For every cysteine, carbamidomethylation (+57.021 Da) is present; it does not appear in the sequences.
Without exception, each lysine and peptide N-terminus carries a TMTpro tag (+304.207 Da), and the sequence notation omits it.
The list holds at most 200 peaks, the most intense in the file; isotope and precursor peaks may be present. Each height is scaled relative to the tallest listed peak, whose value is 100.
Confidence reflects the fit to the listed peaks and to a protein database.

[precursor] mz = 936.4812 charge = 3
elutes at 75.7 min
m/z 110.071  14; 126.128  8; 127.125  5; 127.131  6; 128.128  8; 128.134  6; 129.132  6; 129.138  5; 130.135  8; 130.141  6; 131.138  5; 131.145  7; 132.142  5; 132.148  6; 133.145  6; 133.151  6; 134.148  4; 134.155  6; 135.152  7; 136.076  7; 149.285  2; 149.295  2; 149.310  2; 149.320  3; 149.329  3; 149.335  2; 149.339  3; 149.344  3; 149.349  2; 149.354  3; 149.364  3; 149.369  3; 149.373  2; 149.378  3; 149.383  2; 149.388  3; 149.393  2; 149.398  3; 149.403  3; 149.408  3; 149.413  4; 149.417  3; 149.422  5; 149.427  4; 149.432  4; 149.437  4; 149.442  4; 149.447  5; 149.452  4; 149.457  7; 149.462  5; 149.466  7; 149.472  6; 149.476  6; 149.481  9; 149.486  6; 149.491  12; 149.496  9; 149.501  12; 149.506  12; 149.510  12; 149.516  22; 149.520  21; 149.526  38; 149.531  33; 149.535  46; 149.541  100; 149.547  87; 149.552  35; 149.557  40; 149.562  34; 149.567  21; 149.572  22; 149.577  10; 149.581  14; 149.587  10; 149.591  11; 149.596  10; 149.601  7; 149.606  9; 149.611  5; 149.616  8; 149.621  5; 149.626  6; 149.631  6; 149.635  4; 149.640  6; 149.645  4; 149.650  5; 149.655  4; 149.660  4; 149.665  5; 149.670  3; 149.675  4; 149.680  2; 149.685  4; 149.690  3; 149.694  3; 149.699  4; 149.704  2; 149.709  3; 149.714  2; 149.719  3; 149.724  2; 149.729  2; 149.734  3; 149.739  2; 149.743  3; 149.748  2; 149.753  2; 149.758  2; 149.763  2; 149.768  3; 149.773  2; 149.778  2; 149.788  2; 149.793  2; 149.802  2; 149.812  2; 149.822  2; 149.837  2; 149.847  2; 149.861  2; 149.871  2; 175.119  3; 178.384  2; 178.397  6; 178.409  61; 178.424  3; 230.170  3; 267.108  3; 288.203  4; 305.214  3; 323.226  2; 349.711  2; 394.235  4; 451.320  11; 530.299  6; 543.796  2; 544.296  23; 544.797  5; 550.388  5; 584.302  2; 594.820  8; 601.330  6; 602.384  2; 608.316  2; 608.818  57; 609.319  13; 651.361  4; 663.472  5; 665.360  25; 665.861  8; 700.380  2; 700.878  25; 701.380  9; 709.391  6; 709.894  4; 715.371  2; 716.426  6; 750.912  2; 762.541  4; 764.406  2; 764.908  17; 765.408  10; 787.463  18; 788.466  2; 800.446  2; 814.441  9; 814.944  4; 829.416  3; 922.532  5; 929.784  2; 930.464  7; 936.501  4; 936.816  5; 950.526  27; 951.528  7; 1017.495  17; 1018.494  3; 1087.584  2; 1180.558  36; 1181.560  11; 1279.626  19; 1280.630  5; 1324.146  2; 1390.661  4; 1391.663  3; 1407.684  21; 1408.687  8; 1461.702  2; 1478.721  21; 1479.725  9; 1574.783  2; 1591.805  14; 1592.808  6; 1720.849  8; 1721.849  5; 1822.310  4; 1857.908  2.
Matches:
1. PLSNAYHELAQVYSTNNPSELR, probability 99%
PTMs: only the fixed ones | Elemental formula: C117[13C]7H192N32[15N]2O40 | Intensity explained: 37% | Backbone bonds with an ion: 17 of 21 | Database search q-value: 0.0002 | Organism: Homo sapiens | Observed mass: 2806.422 Da
Identified fragments: 110.071 -> immonium H, 126.128 -> reporter ion, 127.125 -> reporter ion, 127.131 -> reporter ion, 128.128 -> reporter ion, 128.134 -> reporter ion, 129.132 -> reporter ion, 129.138 -> reporter ion, 130.135 -> reporter ion, 130.141 -> reporter ion, 131.138 -> reporter ion, 131.145 -> reporter ion, 132.142 -> reporter ion, 132.148 -> reporter ion, 133.145 -> reporter ion, 133.151 -> reporter ion, 134.148 -> reporter ion, 134.155 -> reporter ion, 135.152 -> reporter ion, 136.076 -> immonium Y, 175.119 -> y1, 288.203 -> y2, 305.214 -> cleaved tag, 544.296 -> b7²⁺, 544.797 -> b7²⁺+i, 584.302 -> y5-NH3, 601.330 -> y5, 602.384 -> b3, 608.818 -> b8²⁺, 609.319 -> b8²⁺+i, 665.360 -> b9²⁺, 665.861 -> b9²⁺+i, 700.878 -> b10²⁺, 701.380 -> b10²⁺+i, 715.371 -> y6, 716.426 -> b4, 764.908 -> b11²⁺, 765.408 -> b11²⁺+i, 787.463 -> b5, 788.466 -> b5+i, 814.441 -> b12²⁺, 814.944 -> b12²⁺+i, 829.416 -> y7, 922.532 -> a6, 930.464 -> y8, 950.526 -> b6, 951.528 -> b6+i, 1017.495 -> y9, 1018.494 -> y9+i, 1087.584 -> b7, 1180.558 -> y10, 1181.560 -> y10+i, 1279.626 -> y11, 1280.630 -> y11+i, 1390.661 -> y12-NH3, 1391.663 -> y12-NH3+i, 1407.684 -> y12, 1408.687 -> y12+i, 1461.702 -> y13-NH3, 1478.721 -> y13, 1479.725 -> y13+i, 1574.783 -> y14-NH3, 1591.805 -> y14, 1592.808 -> y14+i, 1720.849 -> y15, 1721.849 -> y15+i, 1857.908 -> y16

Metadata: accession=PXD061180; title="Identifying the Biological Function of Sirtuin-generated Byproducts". Organism(s): Homo sapiens. Recorded for this sample: strain: HCT116; material: cell lysate; extract: soluble fraction after 48-58 °C heat gradient; multiplexed treatments: water control, O-acetyl-ADP-ribose, ADP-ribose, nicotinamide, NAD, AMP (1 mM each). Protease for the digest: trypsin. Measured on Orbitrap Fusion Lumos (HCD).